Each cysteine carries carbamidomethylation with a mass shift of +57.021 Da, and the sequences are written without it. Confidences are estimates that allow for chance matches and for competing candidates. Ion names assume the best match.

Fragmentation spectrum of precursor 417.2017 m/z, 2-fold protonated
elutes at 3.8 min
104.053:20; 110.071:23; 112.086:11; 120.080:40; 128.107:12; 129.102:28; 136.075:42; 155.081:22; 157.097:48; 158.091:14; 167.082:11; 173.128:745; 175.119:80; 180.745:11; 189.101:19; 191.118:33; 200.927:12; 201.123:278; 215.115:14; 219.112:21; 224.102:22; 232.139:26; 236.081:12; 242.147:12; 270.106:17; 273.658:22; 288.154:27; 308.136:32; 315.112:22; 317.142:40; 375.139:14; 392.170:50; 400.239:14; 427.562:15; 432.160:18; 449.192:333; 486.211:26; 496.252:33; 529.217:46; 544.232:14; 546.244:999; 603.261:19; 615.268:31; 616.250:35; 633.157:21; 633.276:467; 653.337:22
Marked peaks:
546.244 → y5
173.128 → a2
633.276 → y6
449.192 → y4
201.123 → b2
175.119 → y1
392.170 → y3
529.217 → y5-NH3
317.142 → y6²⁺
616.250 → y6-NH3
308.136 → y6-H2O²⁺
615.268 → y6-H2O
288.154 → b3
232.139 → y2
155.081 → internal-PG
315.112 → internal-PGC
432.160 → y4-NH3
215.115 → y2-NH3
158.091 → y1-NH3
112.086 → immonium R-NH3
Best hit: SLSPGCGR (0.99)
Formula: C32H56N12O12S
Precursor error: +3.2 ppm
Intensity explained: 85%
Cleavages seen: 6 of 7
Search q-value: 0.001
Observed mass: 832.389 Da
Order not fixed by the main ion series: S1-L2

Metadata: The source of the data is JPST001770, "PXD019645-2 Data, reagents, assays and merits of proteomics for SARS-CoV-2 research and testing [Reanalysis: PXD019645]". Protein digestion was performed with trypsin. For these measurements the instrument was Orbitrap Fusion Lumos.